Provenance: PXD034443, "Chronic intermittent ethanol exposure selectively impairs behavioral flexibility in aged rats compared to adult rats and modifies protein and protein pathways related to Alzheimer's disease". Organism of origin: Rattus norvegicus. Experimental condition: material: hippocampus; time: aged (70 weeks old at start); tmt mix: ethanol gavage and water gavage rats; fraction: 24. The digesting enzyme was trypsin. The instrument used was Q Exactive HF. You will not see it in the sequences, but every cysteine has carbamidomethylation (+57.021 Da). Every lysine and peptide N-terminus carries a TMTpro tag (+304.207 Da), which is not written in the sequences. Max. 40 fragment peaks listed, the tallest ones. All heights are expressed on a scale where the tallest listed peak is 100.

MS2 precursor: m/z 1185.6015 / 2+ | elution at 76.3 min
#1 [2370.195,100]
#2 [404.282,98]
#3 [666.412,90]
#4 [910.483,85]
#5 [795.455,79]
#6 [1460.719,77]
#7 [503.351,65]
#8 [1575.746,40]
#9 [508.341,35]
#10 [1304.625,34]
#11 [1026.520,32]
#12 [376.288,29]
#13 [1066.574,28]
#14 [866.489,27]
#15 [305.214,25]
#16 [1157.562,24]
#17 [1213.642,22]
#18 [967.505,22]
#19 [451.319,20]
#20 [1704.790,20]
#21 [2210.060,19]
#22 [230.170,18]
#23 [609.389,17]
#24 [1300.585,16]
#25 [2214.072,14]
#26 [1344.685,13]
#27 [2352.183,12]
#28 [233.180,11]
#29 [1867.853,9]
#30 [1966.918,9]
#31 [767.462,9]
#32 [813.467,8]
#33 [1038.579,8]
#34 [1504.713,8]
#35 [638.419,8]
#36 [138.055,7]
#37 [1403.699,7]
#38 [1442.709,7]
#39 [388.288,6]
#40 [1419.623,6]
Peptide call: VVYEN[+0.9840]GVFMCAEGTGK
How sure: very strong, 99%
Also possible: none in contention
Modified residues: deamidation on N5
Theoretical neutral mass: 2369.1893 Da
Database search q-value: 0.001
Protein: Dihydropyrimidinase-related protein 5 (Dpysl5, Q9JHU0)
Position in protein: 445-460
Neutral mass: 2369.188 Da
Residues whose order the peaks leave open: none
Peak labels:
305.214,tag ion
376.288,a1
404.282,b1
451.319,y1
503.351,b2
508.341,y2
609.389,y3
638.419,a3
666.412,b3
767.462,a4
795.455,b4
866.489,y6
910.483,b5
967.505,b6
1026.520,y7
1038.579,a7
1066.574,b7
1157.562,y8
1213.642,b8
1304.625,y9
1344.685,b9
1403.699,y10
1442.709,y11-H2O
1460.719,y11
1504.713,b10
1575.746,b11
1704.790,b12
1867.853,y14
1966.918,y15
2370.195,prec